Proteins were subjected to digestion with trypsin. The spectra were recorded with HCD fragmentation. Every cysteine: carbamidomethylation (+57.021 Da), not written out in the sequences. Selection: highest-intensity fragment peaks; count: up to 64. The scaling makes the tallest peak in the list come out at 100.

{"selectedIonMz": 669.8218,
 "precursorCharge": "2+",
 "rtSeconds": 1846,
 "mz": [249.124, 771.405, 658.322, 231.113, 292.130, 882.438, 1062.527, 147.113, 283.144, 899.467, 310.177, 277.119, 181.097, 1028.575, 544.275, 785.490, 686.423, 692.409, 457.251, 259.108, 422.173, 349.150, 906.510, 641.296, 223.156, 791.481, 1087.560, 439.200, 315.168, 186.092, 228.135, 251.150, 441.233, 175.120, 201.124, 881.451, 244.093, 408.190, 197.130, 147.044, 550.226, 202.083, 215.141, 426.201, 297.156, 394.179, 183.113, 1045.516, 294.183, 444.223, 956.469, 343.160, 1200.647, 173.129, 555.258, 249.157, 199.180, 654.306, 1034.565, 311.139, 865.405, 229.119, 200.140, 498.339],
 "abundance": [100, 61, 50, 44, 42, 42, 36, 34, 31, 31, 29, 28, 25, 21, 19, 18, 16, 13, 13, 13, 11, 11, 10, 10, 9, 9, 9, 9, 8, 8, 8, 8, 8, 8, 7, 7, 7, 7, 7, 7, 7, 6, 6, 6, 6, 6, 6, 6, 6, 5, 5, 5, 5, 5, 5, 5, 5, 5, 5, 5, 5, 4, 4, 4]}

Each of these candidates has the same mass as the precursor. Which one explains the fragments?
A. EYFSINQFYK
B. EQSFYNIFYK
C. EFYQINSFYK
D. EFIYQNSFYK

The answer is EFYQINSFYK, option C.

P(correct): 99%
Identified fragments: a2 = 249.124, y6 = 771.405, y5 = 658.322, int YQ = 292.130, y7-17 = 882.438, y8 = 1062.527, y1 = 147.113, int FY-28 = 283.144, y7 = 899.467, y2 = 310.177, b2 = 277.119, y4 = 544.275, y3 = 457.251, b2-18 = 259.108, b3-18 = 422.173, int NSF = 349.150, y5-17 = 641.296, int FYQ = 439.200, int INS = 315.168, int IN = 228.135, y7-18^2 = 441.233, y7-18 = 881.451, b4-18 = 550.226, int NS = 202.083, int INS-18 = 297.156, int FY = 311.139, int IN-28 = 200.140